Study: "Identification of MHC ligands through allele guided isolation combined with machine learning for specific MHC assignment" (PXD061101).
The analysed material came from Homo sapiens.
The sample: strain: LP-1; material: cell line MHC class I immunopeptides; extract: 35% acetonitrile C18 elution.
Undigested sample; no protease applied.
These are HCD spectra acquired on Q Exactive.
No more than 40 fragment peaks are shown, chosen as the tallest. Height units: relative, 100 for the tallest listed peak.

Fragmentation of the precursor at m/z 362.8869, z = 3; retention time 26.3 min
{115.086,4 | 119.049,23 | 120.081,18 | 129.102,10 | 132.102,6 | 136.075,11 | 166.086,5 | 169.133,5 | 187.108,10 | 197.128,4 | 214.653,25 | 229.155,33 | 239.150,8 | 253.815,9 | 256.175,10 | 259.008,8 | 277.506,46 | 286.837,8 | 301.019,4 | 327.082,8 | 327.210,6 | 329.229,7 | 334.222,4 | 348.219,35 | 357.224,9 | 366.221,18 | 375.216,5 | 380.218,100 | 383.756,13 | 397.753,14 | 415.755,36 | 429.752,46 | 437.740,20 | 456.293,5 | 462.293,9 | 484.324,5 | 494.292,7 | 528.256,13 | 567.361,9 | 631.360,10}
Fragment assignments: 380.218 is b6^2; 429.752 is b7^2; 229.155 is y2; 120.081 is b2-NH3^2; 256.175 is b2; 631.360 is y5; 462.293 is y8-CH4SO^2; 567.361 is y5-CH4SO; 357.224 is b3; 239.150 is b2-NH3; 329.229 is a3; 494.292 is y8^2; 132.102 is y1; 169.133 is int(VP-CO); 484.324 is y4; 456.293 is b4; 197.128 is int(VP)
ID: VRTVM[+15.9949]RVPL
Probability: 99%
Molecular formula: C47H87N15O12S
Precursor mass error: +0.9 ppm
Share of listed intensity explained: 46%
Protein: Immediate early response 3-interacting protein 1 (IER3IP1, Q9Y5U9)
Location: 59-67
Taxon: Homo sapiens
Measured neutral mass: 1085.639 Da
Order not fixed by the main ion series: none